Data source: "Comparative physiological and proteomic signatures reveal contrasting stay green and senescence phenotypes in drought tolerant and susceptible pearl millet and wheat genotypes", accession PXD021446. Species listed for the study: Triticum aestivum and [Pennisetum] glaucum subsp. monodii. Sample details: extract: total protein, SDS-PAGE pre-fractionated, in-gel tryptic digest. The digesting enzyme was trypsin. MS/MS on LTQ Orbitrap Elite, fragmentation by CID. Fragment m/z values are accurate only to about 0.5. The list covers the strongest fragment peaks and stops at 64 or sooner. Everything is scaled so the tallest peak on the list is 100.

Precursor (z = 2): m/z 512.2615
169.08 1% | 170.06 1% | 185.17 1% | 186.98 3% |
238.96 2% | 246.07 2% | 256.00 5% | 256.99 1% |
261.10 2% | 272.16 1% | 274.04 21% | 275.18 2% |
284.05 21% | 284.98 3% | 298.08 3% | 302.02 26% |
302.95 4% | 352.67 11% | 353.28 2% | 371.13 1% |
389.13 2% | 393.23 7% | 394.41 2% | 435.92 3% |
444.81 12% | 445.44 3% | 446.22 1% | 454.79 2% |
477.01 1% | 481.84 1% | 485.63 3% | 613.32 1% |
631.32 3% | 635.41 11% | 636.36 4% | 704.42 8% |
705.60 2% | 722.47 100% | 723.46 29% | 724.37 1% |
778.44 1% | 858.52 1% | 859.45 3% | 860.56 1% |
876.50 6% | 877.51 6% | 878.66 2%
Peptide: DWSEIFVK [very strong, 99%]
Modifications: none | Elemental formula: C49H70N10O14 | Share of listed intensity explained: 77% | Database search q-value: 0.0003 | Order not shown by the fragments: D1-W2, E4-I5, V7-K8
Assignments:
* 246.07 = y2
* 274.04 = a2
* 284.05 = b2-18
* 302.02 = b2
* 352.67 = y6-18^2
* 389.13 = b3
* 393.23 = y3
* 394.41 = y3 M+1
* 631.32 = b5
* 635.41 = y5
* 636.36 = y5 M+1
* 704.42 = y6-18
* 705.60 = y6-18 M+1
* 722.47 = y6
* 723.46 = y6 M+1
* 859.45 = b7-18
* 860.56 = b7-18 M+1